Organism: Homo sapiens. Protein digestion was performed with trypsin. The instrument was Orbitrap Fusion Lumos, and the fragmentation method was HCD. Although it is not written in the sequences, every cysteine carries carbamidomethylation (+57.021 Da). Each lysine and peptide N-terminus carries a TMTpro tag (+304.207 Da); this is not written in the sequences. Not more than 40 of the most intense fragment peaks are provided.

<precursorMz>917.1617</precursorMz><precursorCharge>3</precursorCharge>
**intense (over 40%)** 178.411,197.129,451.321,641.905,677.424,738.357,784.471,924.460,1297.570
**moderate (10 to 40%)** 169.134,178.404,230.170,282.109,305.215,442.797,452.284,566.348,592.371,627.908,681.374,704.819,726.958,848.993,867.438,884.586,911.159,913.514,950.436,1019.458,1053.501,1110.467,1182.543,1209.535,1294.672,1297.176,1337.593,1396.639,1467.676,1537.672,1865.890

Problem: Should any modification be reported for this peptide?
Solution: No modification to report.

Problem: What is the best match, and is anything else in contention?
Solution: FKPTTVAVDEEGGEDDK
P(correct): 99%

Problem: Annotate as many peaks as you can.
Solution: 677.424 = b7++, 784.471 = b9++, 924.460 = y6, 641.905 = b6++, 451.321 = y1, 1297.570 = y9, 726.958 = b8++, 566.348 = y2, 592.371 = b5++, 442.797 = b2++, 848.993 = b10++, 1467.676 = y11, 1182.543 = y8, 681.374 = y3, 867.438 = y5, 1053.501 = y7, 1396.639 = y10, 884.586 = b2, 913.514 = b11++, 452.284 = b1, 305.215 = cleaved tag, 1865.890 = y15, 911.159 = p-H2O+++

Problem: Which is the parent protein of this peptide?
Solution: G patch domain-containing protein 8 (GPATCH8, Q9UKJ3), residues 216 to 232.

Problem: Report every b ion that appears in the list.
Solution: b1, b2, b5, b6, b7, b8, b9, b10 and b11.

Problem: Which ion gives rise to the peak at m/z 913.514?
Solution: The ion observed at m/z 913.514 is b11++. It represents the first 11 residues (FKPTTVAVDEE), charge 2+.